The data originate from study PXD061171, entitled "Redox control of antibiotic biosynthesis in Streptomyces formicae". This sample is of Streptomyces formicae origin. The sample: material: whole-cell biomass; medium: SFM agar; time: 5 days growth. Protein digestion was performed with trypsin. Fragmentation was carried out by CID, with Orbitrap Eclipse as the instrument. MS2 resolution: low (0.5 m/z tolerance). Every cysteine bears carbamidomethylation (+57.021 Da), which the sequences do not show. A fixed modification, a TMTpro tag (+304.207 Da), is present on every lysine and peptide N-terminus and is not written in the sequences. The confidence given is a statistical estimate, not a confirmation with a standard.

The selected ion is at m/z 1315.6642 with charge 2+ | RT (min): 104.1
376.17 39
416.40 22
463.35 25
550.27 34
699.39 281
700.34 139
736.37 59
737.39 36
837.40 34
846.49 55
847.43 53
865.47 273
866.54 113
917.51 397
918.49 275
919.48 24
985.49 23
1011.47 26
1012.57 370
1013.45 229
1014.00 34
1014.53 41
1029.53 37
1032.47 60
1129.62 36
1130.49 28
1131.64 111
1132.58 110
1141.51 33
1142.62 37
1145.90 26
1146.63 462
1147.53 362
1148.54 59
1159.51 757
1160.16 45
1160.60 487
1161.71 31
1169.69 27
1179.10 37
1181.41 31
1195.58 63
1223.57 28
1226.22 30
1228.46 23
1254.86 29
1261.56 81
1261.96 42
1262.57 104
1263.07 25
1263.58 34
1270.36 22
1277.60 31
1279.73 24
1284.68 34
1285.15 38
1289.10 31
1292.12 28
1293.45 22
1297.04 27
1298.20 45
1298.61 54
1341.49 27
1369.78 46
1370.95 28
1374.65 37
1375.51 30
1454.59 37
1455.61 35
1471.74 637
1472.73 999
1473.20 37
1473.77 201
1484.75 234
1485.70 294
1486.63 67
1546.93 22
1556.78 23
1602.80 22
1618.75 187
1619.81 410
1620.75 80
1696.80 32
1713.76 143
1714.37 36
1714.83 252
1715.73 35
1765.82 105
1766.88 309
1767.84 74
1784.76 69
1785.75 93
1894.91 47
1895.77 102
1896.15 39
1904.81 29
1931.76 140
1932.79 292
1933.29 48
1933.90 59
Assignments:
| m/z | ion |
|---|---|
| 416.40 | y4+ |
| 699.39 | y7+ |
| 846.49 | y8+ |
| 917.51 | y9+ |
| 1146.63 | y11+ |
| 1261.56 | y12+ |
| 1374.65 | y13+ |
| 1471.74 | y14+ |
| 1618.75 | y15+ |
| 1765.82 | y16+ |
| 1894.91 | y17+ |
| 376.17 | b1+ |
| 463.35 | b2+ |
| 550.27 | b3+ |
| 736.37 | b4+ |
| 865.47 | b5+ |
| 1012.57 | b6+ |
| 1159.51 | b7+ |
| 1369.78 | b9+ |
| 1484.75 | b10+ |
| 1713.76 | b12+ |
| 1784.76 | b13+ |
| 1931.76 | b14+ |
| 1129.62 | y11-NH3+ |
| 1141.51 | b7-H2O+ |
| 1696.80 | b12-NH3+ |
| 1766.88 | b13-H2O+ |
| 837.40 | a5+ |
| 1131.64 | a7+ |
| 700.34 | y7+ isotope |
| 737.39 | b4+ isotope |
| 866.54 | b5+ isotope |
| 918.49 | y9+ isotope |
| 1013.45 | b6+ isotope |
| 1130.49 | y11-NH3+ isotope |
| 1147.53 | y11+ isotope |
| 1370.95 | b9+ isotope |
| 1375.51 | y13+ isotope |
| 1785.75 | b13+ isotope |
Peptide: ASSWEFFPLDNDAFPSVGLAR - 99%
Mods: only the fixed ones; Backbone bonds with an ion: 14 of 20; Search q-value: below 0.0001; Taxon: Streptomyces formicae; Measured neutral mass: 2629.314 Da